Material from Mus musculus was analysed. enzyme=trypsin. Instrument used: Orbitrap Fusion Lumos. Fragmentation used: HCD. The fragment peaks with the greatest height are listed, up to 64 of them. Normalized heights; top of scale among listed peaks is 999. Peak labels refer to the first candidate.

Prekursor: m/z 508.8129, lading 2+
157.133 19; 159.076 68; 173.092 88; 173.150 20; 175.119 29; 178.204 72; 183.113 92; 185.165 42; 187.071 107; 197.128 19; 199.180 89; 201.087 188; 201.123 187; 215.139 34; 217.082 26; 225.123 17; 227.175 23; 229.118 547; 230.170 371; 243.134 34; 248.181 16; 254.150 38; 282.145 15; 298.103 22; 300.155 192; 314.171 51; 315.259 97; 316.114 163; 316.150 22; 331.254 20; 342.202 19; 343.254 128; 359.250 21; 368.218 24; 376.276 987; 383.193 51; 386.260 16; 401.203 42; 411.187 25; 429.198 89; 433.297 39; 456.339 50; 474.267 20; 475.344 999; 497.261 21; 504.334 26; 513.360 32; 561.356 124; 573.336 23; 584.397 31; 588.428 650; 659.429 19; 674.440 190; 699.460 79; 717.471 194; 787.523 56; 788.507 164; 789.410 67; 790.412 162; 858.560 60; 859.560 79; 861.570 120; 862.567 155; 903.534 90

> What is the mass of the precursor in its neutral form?
Take the m/z, subtract 1.00728, multiply what remains by 2, and you get 1015.611 Da.

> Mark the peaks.
* 159.076 = internal DA-28
* 173.092 = internal AE-28
* 187.071 = internal DA
* 201.087 = internal AE
* 201.123 = a2
* 215.139 = internal EL-28
* 225.123 = internal EL-18
* 229.118 = b2
* 230.170 = cleaved tag
* 243.134 = internal EL
* 282.145 = b3-18
* 298.103 = internal DAE-18
* 300.155 = b3
* 314.171 = internal AEL
* 316.114 = internal DAE
* 342.202 = internal ELV
* 359.250 = y1-17
* 376.276 = y1
* 401.203 = a4
* 411.187 = b4-18
* 429.198 = b4
* 475.344 = y2
* 588.428 = y3
* 699.460 = y4-18
* 717.471 = y4
* 788.507 = y5
* 903.534 = y6

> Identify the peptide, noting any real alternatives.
{"LDAELVK(+229.16)": "99%"}

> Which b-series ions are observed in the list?
b2, b3 and b4.

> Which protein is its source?
Charged multivesicular body protein 5 (Chmp5, Q9D7S9), residues 38 to 44.

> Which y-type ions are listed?
y1, y2, y3, y4, y5 and y6.